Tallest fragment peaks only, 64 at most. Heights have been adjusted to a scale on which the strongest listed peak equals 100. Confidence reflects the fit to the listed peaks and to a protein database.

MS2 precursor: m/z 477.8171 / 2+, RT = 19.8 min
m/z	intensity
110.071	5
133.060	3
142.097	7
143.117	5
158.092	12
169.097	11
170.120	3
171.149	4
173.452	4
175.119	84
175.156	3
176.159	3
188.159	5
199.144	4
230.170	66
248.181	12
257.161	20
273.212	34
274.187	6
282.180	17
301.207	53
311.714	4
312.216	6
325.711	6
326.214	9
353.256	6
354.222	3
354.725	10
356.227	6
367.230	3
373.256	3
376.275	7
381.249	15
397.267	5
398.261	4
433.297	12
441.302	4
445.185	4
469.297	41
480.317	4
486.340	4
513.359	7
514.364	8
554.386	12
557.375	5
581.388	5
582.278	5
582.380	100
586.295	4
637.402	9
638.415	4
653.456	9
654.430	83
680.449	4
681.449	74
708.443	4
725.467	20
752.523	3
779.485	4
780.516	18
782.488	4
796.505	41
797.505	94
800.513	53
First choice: (tmt)-APALVVR
Chance of being right: 0.99
Other candidates: n/a
Modified residues: a TMT 6/10/11-plex tag on the N-terminus
Formula: C41[13C]4H80N11[15N]O10
Monoisotopic mass: 953.6225 Da
Cleavages seen: 6 of 6
Observed mass: 953.620 Da
Residues whose order the peaks leave open: none
What each peak is:
110.071	5	none
133.060	3	none
142.097	7	none
143.117	5	none
158.092	12	y1-17
169.097	11	int PA
170.120	3	none
171.149	4	int VV-28
173.452	4	none
175.119	84	y1
175.156	3	none
176.159	3	none
188.159	5	none
199.144	4	int VV
230.170	66	cleaved tag
248.181	12	none
257.161	20	y2-17
273.212	34	a1
274.187	6	y2
282.180	17	int PAL
301.207	53	b1
311.714	4	none
312.216	6	none
325.711	6	none
326.214	9	none
353.256	6	none
354.222	3	none
354.725	10	none
356.227	6	y3-17
367.230	3	none
373.256	3	y3
376.275	7	none
381.249	15	int PALV
397.267	5	none
398.261	4	b2
433.297	12	none
441.302	4	a3
445.185	4	none
469.297	41	b3
480.317	4	int PALVV
486.340	4	y4
513.359	7	none
514.364	8	none
554.386	12	a4
557.375	5	y5
581.388	5	none
582.278	5	none
582.380	100	b4
586.295	4	none
637.402	9	y6-17
638.415	4	none
653.456	9	a5
654.430	83	y6
680.449	4	none
681.449	74	b5
708.443	4	none
725.467	20	none
752.523	3	a6
779.485	4	none
780.516	18	b6
782.488	4	none
796.505	41	none
797.505	94	none
800.513	53	none

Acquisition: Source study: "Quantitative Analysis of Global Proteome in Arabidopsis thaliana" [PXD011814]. The material is from Arabidopsis thaliana. Quantitative proteomics of Arabidopsis thaliana seedlings comparing the gr1 mutant with wild type. Samples were TMT 6-plex labelled, pooled and fractionated by high pH reverse-phase HPLC, so each run is one fraction of the mixed sample. Liquid nitrogen grinding, urea lysis, TCA precipitation, trypsin digestion, TMT 6-plex labelling, high pH RP-HPLC into 18 fractions, nanoLC-MS/MS on Q Exactive with EASY-nLC 1000. Sample conditions: material: seedling. Enzyme: trypsin. Instrument and fragmentation method: Q Exactive, HCD.